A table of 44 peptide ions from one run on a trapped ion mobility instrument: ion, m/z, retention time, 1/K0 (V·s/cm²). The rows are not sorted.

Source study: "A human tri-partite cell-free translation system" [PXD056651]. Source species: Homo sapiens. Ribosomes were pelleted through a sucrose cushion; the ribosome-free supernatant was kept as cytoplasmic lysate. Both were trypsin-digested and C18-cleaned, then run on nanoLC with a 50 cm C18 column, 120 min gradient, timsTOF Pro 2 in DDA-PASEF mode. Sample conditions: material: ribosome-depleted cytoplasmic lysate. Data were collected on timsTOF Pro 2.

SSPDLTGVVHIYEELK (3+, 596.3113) RT 88.9 min; 1/K0 = 0.902
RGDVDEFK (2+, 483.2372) RT 15.0 min; 1/K0 = 0.828
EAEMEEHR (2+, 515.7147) RT 9.0 min; 1/K0 = 0.813
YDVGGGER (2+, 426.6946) RT 14.7 min; 1/K0 = 0.755
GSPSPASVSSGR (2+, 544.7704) RT 17.1 min; 1/K0 = 0.835
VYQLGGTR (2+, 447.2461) RT 25.7 min; 1/K0 = 0.813
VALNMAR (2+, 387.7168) RT 31.2 min; 1/K0 = 0.743
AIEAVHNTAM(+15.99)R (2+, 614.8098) RT 13.6 min; 1/K0 = 0.920
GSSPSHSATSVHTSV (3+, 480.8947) RT 15.4 min; 1/K0 = 0.737
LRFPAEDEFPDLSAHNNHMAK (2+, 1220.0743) RT 63.6 min; 1/K0 = 1.293
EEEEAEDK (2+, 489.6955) RT 7.6 min; 1/K0 = 0.782
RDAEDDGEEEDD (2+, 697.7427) RT 9.2 min; 1/K0 = 0.906
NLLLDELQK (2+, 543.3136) RT 72.4 min; 1/K0 = 0.876
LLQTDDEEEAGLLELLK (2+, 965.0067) RT 104.2 min; 1/K0 = 1.160
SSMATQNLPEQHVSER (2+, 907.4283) RT 30.3 min; 1/K0 = 1.076
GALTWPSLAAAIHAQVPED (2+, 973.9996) RT 103.9 min; 1/K0 = 1.169
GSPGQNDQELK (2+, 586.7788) RT 12.9 min; 1/K0 = 0.876
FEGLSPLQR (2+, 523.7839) RT 56.8 min; 1/K0 = 0.851
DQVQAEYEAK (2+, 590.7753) RT 20.9 min; 1/K0 = 0.877
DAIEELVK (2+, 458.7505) RT 59.0 min; 1/K0 = 0.793
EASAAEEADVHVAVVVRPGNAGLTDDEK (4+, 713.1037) RT 60.1 min; 1/K0 = 0.986
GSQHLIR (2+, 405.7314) RT 10.5 min; 1/K0 = 0.769
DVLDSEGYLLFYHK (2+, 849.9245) RT 89.4 min; 1/K0 = 1.122
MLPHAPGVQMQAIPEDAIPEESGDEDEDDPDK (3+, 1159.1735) RT 77.4 min; 1/K0 = 1.084
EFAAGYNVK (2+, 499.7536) RT 35.9 min; 1/K0 = 0.813
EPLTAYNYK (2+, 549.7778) RT 38.6 min; 1/K0 = 0.875
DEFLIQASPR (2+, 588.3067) RT 62.6 min; 1/K0 = 0.933
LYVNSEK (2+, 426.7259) RT 17.1 min; 1/K0 = 0.770
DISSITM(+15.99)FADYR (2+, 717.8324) RT 81.8 min; 1/K0 = 0.989
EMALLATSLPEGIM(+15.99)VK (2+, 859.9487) RT 94.8 min; 1/K0 = 1.077
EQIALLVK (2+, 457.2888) RT 61.3 min; 1/K0 = 0.834
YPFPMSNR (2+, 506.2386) RT 51.6 min; 1/K0 = 0.809
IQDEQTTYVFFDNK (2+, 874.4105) RT 69.7 min; 1/K0 = 1.080
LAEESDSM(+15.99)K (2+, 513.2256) RT 9.4 min; 1/K0 = 0.808
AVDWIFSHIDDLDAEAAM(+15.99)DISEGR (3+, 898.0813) RT 104.0 min; 1/K0 = 1.110
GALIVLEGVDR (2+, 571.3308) RT 74.5 min; 1/K0 = 0.878
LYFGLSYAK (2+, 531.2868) RT 72.0 min; 1/K0 = 0.874
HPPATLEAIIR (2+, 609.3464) RT 57.5 min; 1/K0 = 0.937
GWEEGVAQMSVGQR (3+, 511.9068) RT 60.0 min; 1/K0 = 0.808
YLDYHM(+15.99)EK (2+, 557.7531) RT 19.4 min; 1/K0 = 0.858
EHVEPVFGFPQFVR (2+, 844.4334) RT 87.0 min; 1/K0 = 1.081
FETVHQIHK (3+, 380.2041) RT 15.7 min; 1/K0 = 0.687
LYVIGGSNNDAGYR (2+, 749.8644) RT 52.0 min; 1/K0 = 0.992
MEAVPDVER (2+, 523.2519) RT 39.3 min; 1/K0 = 0.833